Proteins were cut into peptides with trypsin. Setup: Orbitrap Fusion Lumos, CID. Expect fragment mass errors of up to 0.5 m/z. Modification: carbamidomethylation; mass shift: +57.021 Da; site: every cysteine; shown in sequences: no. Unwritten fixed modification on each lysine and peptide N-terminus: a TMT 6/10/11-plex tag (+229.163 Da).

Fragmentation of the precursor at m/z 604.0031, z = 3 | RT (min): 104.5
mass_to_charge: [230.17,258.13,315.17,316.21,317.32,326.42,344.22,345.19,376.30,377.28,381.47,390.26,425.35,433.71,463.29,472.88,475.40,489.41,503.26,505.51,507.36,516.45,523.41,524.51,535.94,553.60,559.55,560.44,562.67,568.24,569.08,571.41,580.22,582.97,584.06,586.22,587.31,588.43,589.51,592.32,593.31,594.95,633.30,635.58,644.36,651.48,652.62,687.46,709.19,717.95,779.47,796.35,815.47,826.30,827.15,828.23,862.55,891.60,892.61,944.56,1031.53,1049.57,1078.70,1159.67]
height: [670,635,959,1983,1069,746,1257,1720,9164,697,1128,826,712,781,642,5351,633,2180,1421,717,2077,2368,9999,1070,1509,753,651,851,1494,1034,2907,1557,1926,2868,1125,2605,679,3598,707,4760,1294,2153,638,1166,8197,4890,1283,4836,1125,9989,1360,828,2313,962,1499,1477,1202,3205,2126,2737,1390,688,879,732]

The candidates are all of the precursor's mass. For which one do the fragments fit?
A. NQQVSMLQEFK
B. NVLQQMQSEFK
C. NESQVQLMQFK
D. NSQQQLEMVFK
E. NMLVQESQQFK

E (NMLVQESQQFK).

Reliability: 0.99
Ions assigned: y1 +K (376.30); y2 +F (523.41); y3 +Q (651.48); y3++ (326.42); y4 +Q (779.47); y4++ (390.26); y5++ +S (433.71); y7++ +QE (562.67); b1 +N (344.22); b2 +M (475.40); b3 +L (588.43); b4 +V (687.46); b5 +Q (815.47); b6 +E (944.56); b6++ (472.88); b7 +S (1031.53); b7++ (516.45); b8 +Q (1159.67); b8++ (580.22); b9++ +Q (644.36); b10++ +F (717.95); y2-H2O (505.51); y6-H2O++ (489.41); b7-H2O++ (507.36); b9-H2O++ (635.58); a1 (316.21); a3 (560.44); b8-H2O++ or b3-NH3 (571.41); y1 isotope (377.28); y2 isotope (524.51); b3 isotope (589.51); y3 isotope (652.62)